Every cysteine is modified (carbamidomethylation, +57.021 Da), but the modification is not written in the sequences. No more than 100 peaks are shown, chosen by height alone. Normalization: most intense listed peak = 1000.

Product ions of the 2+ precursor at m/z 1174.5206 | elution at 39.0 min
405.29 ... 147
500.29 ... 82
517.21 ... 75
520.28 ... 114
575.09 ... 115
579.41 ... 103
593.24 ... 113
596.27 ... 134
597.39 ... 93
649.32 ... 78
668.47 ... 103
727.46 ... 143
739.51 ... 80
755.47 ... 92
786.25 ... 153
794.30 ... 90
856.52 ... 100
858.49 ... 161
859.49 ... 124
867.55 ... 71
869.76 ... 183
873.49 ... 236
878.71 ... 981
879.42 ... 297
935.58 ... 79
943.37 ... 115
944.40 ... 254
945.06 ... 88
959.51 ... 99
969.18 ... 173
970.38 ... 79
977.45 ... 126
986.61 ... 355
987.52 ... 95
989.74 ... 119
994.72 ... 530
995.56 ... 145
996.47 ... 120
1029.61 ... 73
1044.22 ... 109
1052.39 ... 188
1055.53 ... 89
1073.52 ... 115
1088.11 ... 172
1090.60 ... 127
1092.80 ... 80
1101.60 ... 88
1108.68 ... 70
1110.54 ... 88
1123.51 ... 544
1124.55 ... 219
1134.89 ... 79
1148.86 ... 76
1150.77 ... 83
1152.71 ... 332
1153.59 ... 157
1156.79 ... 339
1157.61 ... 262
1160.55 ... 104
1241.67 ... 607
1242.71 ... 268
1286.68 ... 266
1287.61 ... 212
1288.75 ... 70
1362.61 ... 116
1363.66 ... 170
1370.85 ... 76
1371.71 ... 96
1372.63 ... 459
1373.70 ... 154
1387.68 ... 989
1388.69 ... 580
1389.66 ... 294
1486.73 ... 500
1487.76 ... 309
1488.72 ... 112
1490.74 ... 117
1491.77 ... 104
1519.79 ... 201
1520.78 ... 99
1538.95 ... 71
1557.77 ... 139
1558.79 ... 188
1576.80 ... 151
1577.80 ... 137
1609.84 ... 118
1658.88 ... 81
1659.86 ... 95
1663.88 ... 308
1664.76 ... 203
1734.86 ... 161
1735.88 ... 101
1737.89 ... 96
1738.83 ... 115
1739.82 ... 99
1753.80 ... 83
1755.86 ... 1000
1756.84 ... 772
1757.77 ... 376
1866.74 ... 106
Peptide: SSADTMPTAVTYHQMMNTYAK 99%
Mods: none; Molecular formula: C99H154N26O34S3; Intensity explained: 47%; Backbone bonds with an ion: 13 of 20; From protein: Kinetoplast polyadenylation/uridylation factor 1 (10C8.390, Q587F7); Location: 738-758; Organism: Trypanosoma brucei; Neutral mass: 2347.027 Da
Assigned peaks: b6 593.24 | y5 596.27 | y6 727.46 | y7 858.49 | y15++ 878.71 | b10-H2O 943.37 | y8 986.61 | y8 iso1 987.52 | y17++ 994.72 | y9 1123.51 | y9 iso1 1124.55 | y10 1286.68 | y10 iso1 1287.61 | b13 1362.61 | y11 1387.68 | y11 iso1 1388.69 | y12 1486.73 | y12 iso1 1487.76 | b14 1490.74 | b14 iso1 1491.77 | y13 1557.77 | y14 1658.88 | y14 iso1 1659.86 | b16-H2O 1734.86 | b16-H2O iso1 1735.88 | y15-H2O 1737.89 | y15-NH3 1738.83 | y15-NH3 iso1 1739.82 | y15 1755.86 | y15 iso1 1756.84 | b17 1866.74

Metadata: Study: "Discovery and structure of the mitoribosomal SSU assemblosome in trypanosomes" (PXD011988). Sampled organism(s): Trypanosoma brucei brucei TREU927. Conditions of this sample: strain: TREU927; material: affinity-purified mitoribosomal small subunit assembly intermediate. The digest was prepared with trypsin. Acquired on LTQ Orbitrap Elite. Fragments were measured at unit resolution, so match them within 0.5 m/z.